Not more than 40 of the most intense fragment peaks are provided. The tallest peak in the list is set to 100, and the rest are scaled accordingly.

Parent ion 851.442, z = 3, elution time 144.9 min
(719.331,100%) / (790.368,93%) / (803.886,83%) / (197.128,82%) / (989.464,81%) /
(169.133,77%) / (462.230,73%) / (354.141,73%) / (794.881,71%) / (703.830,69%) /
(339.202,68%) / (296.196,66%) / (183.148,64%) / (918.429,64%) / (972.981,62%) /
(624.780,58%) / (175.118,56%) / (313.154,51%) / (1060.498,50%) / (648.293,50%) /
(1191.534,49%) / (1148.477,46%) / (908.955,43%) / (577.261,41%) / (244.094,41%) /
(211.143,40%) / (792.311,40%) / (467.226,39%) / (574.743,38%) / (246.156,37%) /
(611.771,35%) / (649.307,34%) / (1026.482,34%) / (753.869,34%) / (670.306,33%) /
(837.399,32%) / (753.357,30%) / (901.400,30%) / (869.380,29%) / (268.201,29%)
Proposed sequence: SEHISSDTEVHLAVTPLQPVVFF (0.90)
Monoisotopic mass: 2551.2959 Da
Backbone bonds with an ion: 9 of 22
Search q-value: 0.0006
Termini: one end was not made by the enzyme
Order not shown by the fragments: S1-H3, S5-H11, L12-A13, P16-L17, P19-V21
Labelled peaks:
(719.331,100%) "?" / (790.368,93%) "?" / (803.886,83%) "b(15)^2" / (197.128,82%) "?" / (989.464,81%) "?" /
(169.133,77%) "?" / (462.230,73%) "?" / (354.141,73%) "b(3)" / (794.881,71%) "b(15)-18^2" / (703.830,69%) "b(13)^2" /
(339.202,68%) "internal PLQ" / (296.196,66%) "internal PVV" / (183.148,64%) "?" / (918.429,64%) "?" / (972.981,62%) "b(18)^2" /
(624.780,58%) "?" / (175.118,56%) "?" / (313.154,51%) "y(2)" / (1060.498,50%) "?" / (648.293,50%) "?" /
(1191.534,49%) "?" / (1148.477,46%) "?" / (908.955,43%) "b(17)^2" / (577.261,41%) "?" / (244.094,41%) "?" /
(211.143,40%) "?" / (792.311,40%) "?" / (467.226,39%) "b(4)" / (574.743,38%) "?" / (246.156,37%) "?" /
(611.771,35%) "b(11)^2" / (649.307,34%) "?" / (1026.482,34%) "?" / (753.869,34%) "?" / (670.306,33%) "?" /
(837.399,32%) "?" / (753.357,30%) "b(14)^2" / (901.400,30%) "?" / (869.380,29%) "?" / (268.201,29%) "?"

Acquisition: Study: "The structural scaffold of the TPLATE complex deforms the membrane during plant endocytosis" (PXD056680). The sample originates from Arabidopsis thaliana. Proteolysis: trypsin.